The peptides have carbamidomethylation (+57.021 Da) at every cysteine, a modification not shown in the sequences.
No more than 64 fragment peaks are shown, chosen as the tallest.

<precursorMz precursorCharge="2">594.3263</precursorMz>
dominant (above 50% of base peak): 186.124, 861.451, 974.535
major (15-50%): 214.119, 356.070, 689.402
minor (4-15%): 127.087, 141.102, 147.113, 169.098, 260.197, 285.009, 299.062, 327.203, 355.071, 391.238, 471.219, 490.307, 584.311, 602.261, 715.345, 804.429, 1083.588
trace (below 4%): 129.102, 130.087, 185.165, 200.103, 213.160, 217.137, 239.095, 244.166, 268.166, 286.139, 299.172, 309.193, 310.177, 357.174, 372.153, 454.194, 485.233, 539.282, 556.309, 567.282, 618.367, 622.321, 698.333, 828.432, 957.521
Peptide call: NVLGDAQVMLK
Match probability: 99%
Theoretical neutral mass: 1186.6380 Da | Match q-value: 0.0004 | Precursor neutral mass: 1186.638 Da
Fragment annotation: 129.102 (y(1)-H2O); 130.087 (y(1)-NH3); 147.113 (y(1)); 185.165 (internal VL-CO); 186.124 (a(2)); 200.103 (internal AQ); 213.160 (internal VL); 214.119 (b(2)); 260.197 (y(2)); 286.139 (internal LGD); 299.172 (internal AQV); 309.193 (b(3)-H2O); 310.177 (b(3)-NH3); 327.203 (b(3)); 372.153 (internal GDAQ); 391.238 (y(3)); 490.307 (y(4)); 618.367 (y(5)); 689.402 (y(6)); 804.429 (y(7)); 861.451 (y(8)); 974.535 (y(9))

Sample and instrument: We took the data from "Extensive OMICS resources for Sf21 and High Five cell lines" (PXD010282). Species listed for the study: Spodoptera frugiperda and Trichoplusia ni. Recorded for this sample: strain: High Five; material: cells; extract: tryptic peptides, high pH reversed-phase prefractionated; method: MaxQuant Andromeda peak list, HCD FTMS. The peptides come from proteins digested with trypsin. Where isotope peaks gave a fragment's charge, it was converted to its singly charged m/z.